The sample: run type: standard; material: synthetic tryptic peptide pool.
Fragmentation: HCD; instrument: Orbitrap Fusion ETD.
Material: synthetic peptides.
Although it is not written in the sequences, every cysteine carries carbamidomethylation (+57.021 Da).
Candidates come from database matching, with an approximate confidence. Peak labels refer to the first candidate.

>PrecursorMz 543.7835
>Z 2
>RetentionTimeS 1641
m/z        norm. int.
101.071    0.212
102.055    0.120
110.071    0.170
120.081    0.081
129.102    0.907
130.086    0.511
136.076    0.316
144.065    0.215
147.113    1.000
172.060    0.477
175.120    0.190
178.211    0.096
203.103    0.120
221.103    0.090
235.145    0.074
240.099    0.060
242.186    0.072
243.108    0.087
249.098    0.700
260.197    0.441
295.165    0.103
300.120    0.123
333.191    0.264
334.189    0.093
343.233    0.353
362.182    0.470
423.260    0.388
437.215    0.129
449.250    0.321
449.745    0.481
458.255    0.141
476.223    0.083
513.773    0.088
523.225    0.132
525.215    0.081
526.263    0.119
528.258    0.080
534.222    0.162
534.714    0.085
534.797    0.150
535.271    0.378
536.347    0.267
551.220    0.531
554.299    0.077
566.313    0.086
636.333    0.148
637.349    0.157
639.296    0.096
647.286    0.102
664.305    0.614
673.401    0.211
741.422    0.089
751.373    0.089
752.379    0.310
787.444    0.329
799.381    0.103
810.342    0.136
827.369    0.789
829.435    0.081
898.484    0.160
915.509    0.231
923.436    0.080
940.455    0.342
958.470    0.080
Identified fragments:
  101.071 imm. Q
  102.055 imm. E
  110.071 imm. H
  129.102 y1-H2O
  130.086 y1-NH3
  136.076 imm. Y
  144.065 a1
  147.113 y1
  172.060 b1
  242.186 y2-H2O
  243.108 internal-QN
  260.197 y2
  300.120 b2
  423.260 y3
  449.745 y7-NH3^2
  458.255 y7^2
  523.225 a4
  528.258 internal-NHLY
  535.271 parent-NH3^2
  536.347 y4
  551.220 b4
  664.305 b5
  673.401 y5
  787.444 y6
  810.342 b6-NH3
  827.369 b6
  898.484 y7-NH3
  915.509 y7
  940.455 b7
Sequence: [+42.0106]-EQNHLYLK
How sure: fairly high
Close rivals: -
Elemental formula: C49H75N13O15; Monoisotopic mass: 1085.5506 Da; Bond coverage: 7 of 7; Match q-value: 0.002; Precursor neutral mass: 1085.552 Da; Order taken from the database: none